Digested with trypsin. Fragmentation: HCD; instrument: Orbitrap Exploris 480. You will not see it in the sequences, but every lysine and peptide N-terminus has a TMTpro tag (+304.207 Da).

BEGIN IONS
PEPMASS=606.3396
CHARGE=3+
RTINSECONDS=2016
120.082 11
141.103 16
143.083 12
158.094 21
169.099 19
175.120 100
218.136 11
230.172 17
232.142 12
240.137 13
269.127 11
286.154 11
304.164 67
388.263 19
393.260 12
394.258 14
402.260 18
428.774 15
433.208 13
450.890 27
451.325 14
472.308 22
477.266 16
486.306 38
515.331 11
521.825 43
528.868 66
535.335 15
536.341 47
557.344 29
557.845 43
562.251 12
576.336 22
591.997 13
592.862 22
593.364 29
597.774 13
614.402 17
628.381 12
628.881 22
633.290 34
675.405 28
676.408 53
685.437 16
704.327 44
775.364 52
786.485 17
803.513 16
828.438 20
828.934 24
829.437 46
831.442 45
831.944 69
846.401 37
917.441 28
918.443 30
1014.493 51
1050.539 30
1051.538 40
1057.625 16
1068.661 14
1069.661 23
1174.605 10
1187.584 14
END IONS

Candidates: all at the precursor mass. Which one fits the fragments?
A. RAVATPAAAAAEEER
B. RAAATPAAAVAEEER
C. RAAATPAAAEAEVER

The answer is RAVATPAAAAAEEER, option A. Matched b and y ions by option: 17 for A, 7 for B and 2 for C.

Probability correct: 0.99
Fragment annotation: 175.120 is y1 | 304.164 is y2 | 433.208 is y3 | 562.251 is y4 | 633.290 is y5 | 704.327 is y6 | 775.364 is y7 | 846.401 is y8 | 917.441 is y9 | 1014.493 is y10 | 803.513 is b5 | 402.260 is b5 2+ | 486.306 is b7 2+ | 521.825 is b8 2+ | 557.344 is b9 2+ | 592.862 is b10 2+ | 628.381 is b11 2+ | 158.094 is y1-NH3 | 286.154 is y2-H2O | 515.331 is b2-NH3 | 614.402 is b3-NH3 | 685.437 is b4-NH3 | 786.485 is b5-NH3 | 141.103 is int PA-CO | 143.083 is int AA | 169.099 is int PA | 240.137 is int PAA | 593.364 is b10 2+ isotope | 918.443 is y9 isotope